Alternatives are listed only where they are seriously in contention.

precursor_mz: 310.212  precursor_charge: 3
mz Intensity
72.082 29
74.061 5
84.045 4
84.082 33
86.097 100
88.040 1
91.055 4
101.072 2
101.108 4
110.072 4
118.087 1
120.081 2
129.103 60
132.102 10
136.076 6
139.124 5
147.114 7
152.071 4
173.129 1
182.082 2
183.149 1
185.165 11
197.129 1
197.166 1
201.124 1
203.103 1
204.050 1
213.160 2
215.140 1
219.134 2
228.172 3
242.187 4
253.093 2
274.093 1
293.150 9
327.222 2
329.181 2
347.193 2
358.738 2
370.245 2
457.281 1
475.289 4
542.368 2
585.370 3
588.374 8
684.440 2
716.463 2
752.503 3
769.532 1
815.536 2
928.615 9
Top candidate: LVKIKQSL
P(correct): 99%
Modifications: none; Formula: C43H81N11O11; Calculated mass: 927.6117 Da; Matched intensity: 64%; Cleavages seen: 7 of 7; Observed mass: 927.614 Da; Order taken from the database: none
Fragment ions: 72.082 is imm. V; 84.045 is imm. Q-NH3; 84.082 is imm. K-NH3; 86.097 is imm. L/I; 101.072 is imm. Q; 101.108 is imm. K; 132.102 is y1; 185.165 is a2; 201.124 is y2-H2O; 213.160 is b2; 219.134 is y2; 228.172 is int VK; 242.187 is int KI; 329.181 is y3-H2O; 347.193 is y3; 358.738 is y6^2; 370.245 is int IKQ; 457.281 is y4-H2O; 475.289 is y4; 588.374 is y5; 716.463 is y6; 815.536 is y7; 928.615 is parent

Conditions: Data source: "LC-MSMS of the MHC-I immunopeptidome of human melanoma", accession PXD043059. The sample was taken from Homo sapiens. Experimental condition: extract: MHC class I immunoprecipitated peptides. Measurement was carried out with no protease digestion. Mass spectrometer: orbitrap.